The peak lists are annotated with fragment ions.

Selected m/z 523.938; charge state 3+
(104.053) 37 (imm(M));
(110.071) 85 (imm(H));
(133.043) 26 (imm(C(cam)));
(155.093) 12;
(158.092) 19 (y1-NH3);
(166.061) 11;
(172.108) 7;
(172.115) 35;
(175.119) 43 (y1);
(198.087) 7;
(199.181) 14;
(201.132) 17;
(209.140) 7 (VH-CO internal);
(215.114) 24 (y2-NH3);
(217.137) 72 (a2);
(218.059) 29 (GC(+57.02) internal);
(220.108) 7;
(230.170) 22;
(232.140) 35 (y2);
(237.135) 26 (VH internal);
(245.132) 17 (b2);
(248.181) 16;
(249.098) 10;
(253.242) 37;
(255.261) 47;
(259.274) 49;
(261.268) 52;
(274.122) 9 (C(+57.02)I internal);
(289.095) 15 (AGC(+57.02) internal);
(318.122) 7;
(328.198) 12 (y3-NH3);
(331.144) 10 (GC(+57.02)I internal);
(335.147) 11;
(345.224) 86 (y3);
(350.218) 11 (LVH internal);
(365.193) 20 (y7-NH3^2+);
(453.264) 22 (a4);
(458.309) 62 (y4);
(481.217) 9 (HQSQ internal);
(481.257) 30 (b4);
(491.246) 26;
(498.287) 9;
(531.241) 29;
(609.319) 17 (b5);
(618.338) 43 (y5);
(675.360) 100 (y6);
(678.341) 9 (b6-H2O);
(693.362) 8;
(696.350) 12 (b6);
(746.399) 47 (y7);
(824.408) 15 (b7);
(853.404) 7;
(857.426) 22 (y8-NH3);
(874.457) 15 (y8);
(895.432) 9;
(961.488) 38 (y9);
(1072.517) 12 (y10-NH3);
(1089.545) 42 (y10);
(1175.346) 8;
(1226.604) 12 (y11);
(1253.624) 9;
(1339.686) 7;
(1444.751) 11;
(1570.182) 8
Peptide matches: {"MLVHQSQAGC(+57.02)IIGR": "secure"}
Modified residues: carbamidomethylation on C10 | Theoretical neutral mass: 1568.7916 Da | Matched intensity: 69% | Bond coverage: 12 of 13 | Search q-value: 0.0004 | Protein: Heterogeneous nuclear ribonucleoprotein K (MGAL_10B008791, A0A8B6C7U1) | Protein's organism: Mytilus galloprovincialis | Measured neutral mass: 1568.792 Da

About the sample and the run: The sample material stems from Mytilus galloprovincialis. The sample: run type: fraction series; material: gills; mixed conditions: control, solvent control (acetone) and TDCPP 10 µg/L at 7 and 28 days; extract: high pH reversed-phase peptide fraction; fraction: fraction 8. The protease here was trypsin. Mass spectrometer: LTQ Orbitrap Elite.